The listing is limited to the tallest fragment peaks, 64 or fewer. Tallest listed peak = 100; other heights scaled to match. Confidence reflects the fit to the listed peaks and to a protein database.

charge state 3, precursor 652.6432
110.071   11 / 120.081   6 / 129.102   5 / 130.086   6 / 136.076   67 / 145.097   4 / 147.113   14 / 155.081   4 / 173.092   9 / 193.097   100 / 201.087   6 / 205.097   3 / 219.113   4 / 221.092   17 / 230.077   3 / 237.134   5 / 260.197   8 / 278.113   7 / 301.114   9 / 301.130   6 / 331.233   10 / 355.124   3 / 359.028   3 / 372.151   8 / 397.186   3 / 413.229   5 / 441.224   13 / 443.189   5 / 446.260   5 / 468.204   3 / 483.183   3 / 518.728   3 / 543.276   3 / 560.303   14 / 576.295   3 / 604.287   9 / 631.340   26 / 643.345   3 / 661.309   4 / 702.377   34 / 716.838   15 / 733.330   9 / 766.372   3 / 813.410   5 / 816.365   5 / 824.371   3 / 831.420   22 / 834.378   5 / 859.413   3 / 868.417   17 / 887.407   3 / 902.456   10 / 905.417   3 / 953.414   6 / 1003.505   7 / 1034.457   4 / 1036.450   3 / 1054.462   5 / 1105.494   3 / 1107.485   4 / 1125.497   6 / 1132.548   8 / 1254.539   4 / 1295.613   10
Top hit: GYGFVHYETAEAANDAIK
Est. probability: 99%
Modified residues: none; Monoisotopic mass: 1954.9061 Da; Matched intensity: 88%; Cleavages seen: 16 of 17; Protein match: Polyadenylate-binding protein (A0A0F7SJR2); Location: 181-198; Protein's organism: Phaffia rhodozyma; Neutral mass: 1954.908 Da; Residues the ladder does not order: G1-Y2
Peaks accounted for:
110.071  Imm-H
120.081  Imm-F
129.102  y1-H2O
130.086  y1-NH3
136.076  Imm-Y
145.097  internal TA-CO
147.113  y1
155.081  internal TA-H2O
173.092  internal TA
193.097  a2
201.087  internal AE
205.097  internal GF
221.092  b2
230.077  internal ND
237.134  internal VH
260.197  y2
278.113  b3
301.114  internal AND
301.130  internal HY
331.233  y3
372.151  internal AAND
441.224  internal GFVH
446.260  y4
468.204  b8-H2O^2
518.728  b9-H2O^2
543.276  y5-NH3
560.303  y5
631.340  y6
661.309  b6
702.377  y7
716.838  y13^2
766.372  y14^2
813.410  y8-H2O
824.371  b7
831.420  y8
859.413  y16-H2O^2
868.417  y16^2
902.456  y9
953.414  b8
1003.505  y10
1036.450  b9-H2O
1054.462  b9
1107.485  b10-H2O
1125.497  b10
1132.548  y11
1254.539  b11
1295.613  y12

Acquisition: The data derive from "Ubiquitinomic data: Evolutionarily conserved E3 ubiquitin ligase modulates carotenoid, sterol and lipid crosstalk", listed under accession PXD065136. Organism(s): Phaffia rhodozyma. Recorded for this sample: strain: CBS 6938; genotype: wild type; material: cells; time: 12 h culture; extract: K-ε-GG ubiquitin remnant peptide enrichment. Protease used: trypsin. For these measurements the instrument was Q Exactive HF-X and fragmentation was done by HCD.